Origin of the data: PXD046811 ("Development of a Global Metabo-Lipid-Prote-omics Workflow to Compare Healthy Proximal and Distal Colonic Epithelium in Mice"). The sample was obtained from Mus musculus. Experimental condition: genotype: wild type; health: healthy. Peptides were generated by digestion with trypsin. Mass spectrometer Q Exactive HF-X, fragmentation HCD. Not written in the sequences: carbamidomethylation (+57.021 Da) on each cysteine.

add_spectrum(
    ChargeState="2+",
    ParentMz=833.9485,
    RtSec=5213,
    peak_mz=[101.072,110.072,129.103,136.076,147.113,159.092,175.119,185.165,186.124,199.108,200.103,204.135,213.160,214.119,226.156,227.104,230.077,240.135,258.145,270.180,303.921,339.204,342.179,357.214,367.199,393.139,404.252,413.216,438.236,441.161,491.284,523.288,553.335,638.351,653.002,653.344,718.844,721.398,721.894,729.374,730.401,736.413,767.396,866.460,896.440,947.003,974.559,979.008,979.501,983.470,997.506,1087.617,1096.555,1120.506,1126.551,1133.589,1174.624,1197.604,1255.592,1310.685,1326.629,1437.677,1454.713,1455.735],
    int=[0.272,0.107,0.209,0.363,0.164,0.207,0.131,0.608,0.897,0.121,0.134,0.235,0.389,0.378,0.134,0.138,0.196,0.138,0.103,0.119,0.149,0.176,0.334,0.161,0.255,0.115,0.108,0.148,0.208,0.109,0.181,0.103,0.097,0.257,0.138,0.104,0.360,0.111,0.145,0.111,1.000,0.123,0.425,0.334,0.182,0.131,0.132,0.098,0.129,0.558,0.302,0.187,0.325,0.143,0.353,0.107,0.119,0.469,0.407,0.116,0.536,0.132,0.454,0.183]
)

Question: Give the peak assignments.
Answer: {"147.113": "y1 +K", "204.135": "y2 +G", "367.199": "y3 +Y", "438.236": "y4 +A", "896.440": "y8", "983.470": "y9 +S", "1096.555": "y10 +L", "1197.604": "y11 +T", "1310.685": "y12 +L", "213.160": "b2 +VL", "270.180": "b3 +G", "357.214": "b4 +S", "129.103": "y1-H2O", "186.124": "y2-H2O", "339.204": "b4-H2O", "553.335": "b6-H2O", "185.165": "a2", "240.135": "int(LGS-H2O)", "258.145": "int(LGS)", "136.076": "immonium Y"}

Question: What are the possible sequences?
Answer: VLGSLTLSSEELAYGK
Match confidence: 98%
Probably co-isolated: NVQAEEMVEFSSGLK/2 at m/z 834.40, with b2 214.119, b3 342.179, y4 404.252, b4 413.216, y5 491.284, y6 638.351, y7 767.396, y8 866.460, y9 997.506, y10 1126.551, y11 1255.592, y12 1326.629